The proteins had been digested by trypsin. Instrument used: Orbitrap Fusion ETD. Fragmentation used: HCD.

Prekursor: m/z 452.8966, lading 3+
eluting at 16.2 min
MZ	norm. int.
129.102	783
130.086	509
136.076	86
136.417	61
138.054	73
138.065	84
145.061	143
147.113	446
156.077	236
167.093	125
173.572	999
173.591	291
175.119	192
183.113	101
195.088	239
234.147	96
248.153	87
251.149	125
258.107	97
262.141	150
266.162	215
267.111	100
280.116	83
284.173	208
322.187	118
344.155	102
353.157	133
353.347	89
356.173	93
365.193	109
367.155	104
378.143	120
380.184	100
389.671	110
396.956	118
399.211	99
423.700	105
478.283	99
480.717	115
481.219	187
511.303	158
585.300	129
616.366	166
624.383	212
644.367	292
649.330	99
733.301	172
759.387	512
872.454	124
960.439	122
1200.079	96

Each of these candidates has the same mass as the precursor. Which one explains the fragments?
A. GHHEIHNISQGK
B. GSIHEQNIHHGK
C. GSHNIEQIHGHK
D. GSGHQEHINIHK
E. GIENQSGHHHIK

Which one? D, GSGHQEHINIHK. Matched b and y ions stand at 3 for A, 2 for B, 3 for C, 10 for D and 3 for E.

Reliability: almost certain
Peak labels:
y1-18 129.102
y1-17 130.086
b2 145.061
y1 147.113
y2-18 266.162
y2 284.173
int(HIN) 365.193
b7^2 367.155
b8^2 423.700
b9^2 480.717
y4 511.303
y5 624.383
b7 733.301
b9 960.439